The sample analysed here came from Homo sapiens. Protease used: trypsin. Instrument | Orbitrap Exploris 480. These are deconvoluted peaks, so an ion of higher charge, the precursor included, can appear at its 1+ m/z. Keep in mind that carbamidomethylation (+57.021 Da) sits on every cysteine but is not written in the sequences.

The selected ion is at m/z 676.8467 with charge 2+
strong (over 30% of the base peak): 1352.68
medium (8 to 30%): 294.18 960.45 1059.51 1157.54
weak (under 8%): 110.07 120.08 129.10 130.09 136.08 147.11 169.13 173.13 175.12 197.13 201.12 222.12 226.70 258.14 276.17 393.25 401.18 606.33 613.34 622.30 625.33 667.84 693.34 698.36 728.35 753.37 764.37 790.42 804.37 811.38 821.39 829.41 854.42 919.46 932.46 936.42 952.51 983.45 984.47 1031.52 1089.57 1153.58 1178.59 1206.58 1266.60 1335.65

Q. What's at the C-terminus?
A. K = lysine.

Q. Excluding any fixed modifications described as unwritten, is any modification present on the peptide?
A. No, none to report.

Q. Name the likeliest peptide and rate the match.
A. REDIVDTMVFK (confidence 99%)

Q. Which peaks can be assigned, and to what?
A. 147.11 (y_1); 294.18 (y_2); 393.25 (y_3); 625.33 (y_5); 952.51 (y_8); 401.18 (b_3); 613.34 (b_5); 728.35 (b_6); 829.41 (b_7); 960.45 (b_8); 1059.51 (b_9); 1206.58 (b_10); 129.10 (y_1-H2O); 130.09 (y_1-NH3); 276.17 (y_2-H2O); 1178.59 (y_10-H2O); 811.38 (b_7-H2O); 1031.52 (a_9); 667.84 (prec-H2O²⁺); 1352.68 (prec); 120.08 (immonium F)